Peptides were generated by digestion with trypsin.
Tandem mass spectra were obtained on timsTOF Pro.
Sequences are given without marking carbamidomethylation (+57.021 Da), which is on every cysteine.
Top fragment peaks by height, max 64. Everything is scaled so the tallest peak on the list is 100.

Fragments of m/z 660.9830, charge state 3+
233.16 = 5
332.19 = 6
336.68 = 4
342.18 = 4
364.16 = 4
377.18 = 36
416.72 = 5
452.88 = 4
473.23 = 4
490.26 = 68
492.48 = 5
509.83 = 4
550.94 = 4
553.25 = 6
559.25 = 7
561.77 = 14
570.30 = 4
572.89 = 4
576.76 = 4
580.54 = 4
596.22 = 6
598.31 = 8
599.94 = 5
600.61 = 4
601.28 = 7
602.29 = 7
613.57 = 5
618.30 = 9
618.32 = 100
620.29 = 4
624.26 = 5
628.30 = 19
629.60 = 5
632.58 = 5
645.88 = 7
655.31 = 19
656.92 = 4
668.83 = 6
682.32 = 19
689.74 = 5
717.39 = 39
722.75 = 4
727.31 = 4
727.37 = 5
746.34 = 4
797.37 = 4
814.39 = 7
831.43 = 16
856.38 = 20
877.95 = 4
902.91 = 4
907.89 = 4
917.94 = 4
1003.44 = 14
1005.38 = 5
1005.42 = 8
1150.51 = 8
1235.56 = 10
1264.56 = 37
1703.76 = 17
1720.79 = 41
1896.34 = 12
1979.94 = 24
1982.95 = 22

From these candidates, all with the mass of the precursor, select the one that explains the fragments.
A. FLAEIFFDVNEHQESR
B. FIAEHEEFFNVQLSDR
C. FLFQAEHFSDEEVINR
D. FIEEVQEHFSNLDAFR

B
Matched b and y ion counts: 2 for A, 14 for B, 1 for C and 5 for D.

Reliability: 99%
Fragment ions: 618.32 is y5, 490.26 is y4, 1720.79 is y14, 717.39 is y6, 1264.56 is b10, 377.18 is y3, 856.38 is b7, 682.32 is b11 2+, 655.31 is prec-NH3 3+, 1703.76 is y14-NH3, 831.43 is y7, 1003.44 is b8, 1150.51 is b9, 598.31 is b5, 814.39 is y7-NH3, 601.28 is y5-NH3, 332.19 is b3, 233.16 is a2, 624.26 is b10-NH3 2+, 746.34 is b12 2+, 570.30 is a5